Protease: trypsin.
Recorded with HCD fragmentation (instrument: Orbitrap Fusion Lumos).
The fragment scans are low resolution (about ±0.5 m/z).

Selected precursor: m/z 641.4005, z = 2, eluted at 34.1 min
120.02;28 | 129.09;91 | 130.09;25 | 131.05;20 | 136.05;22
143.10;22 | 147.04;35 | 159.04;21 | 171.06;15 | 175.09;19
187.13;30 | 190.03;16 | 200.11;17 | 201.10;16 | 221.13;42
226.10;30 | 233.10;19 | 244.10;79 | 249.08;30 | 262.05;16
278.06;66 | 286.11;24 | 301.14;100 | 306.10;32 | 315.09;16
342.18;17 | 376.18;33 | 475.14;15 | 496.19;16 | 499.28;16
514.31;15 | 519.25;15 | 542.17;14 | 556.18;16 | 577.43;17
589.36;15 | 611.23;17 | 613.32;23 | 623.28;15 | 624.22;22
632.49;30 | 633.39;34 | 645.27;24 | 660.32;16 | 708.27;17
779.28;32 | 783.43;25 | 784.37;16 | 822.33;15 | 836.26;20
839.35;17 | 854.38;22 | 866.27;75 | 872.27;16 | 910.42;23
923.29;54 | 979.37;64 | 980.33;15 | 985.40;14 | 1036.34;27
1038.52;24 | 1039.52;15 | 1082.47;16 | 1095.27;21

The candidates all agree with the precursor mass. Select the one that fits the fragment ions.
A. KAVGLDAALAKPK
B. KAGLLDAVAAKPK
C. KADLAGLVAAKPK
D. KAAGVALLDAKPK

KADLAGLVAAKPK, listed as C. Totals of matched b and y ions: 10 for A, 11 for B, 16 for C and 12 for D.

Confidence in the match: very high
Interpreted peaks:
m/z 129.09: y1-18
m/z 147.04: y1
m/z 200.11: b2
m/z 226.10: y2-18
m/z 244.10: y2
m/z 315.09: b3
m/z 496.19: y5-18
m/z 499.28: b5
m/z 514.31: y5
m/z 556.18: b6
m/z 577.43: y12^2
m/z 613.32: y6
m/z 632.49: precursor-18^2
m/z 783.43: y8
m/z 784.37: y8 isotope
m/z 822.33: b9-17
m/z 839.35: b9
m/z 854.38: y9
m/z 910.42: b10
m/z 1038.52: b11
m/z 1039.52: b11 isotope
m/z 1082.47: y11